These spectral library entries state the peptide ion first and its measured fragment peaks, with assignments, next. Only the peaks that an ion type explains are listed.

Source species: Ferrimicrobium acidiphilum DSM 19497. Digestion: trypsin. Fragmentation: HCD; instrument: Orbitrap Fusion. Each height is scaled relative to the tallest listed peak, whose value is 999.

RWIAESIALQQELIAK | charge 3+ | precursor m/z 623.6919
218.150	176	y2
242.149	99	int(LQ)
331.234	115	y3
406.234	92	y7-H2O++
419.732	177	b7-H2O++
444.320	102	y4
464.261	111	b8++
573.365	116	y5
656.349	214	b5
701.421	483	y6
725.376	340	b6-H2O
743.385	690	b6
812.450	237	y7-NH3
829.481	597	y7
856.469	579	b7
927.507	999	b8
942.565	369	y8
1013.604	321	y9
1040.589	332	b9
Probability correct: 0.99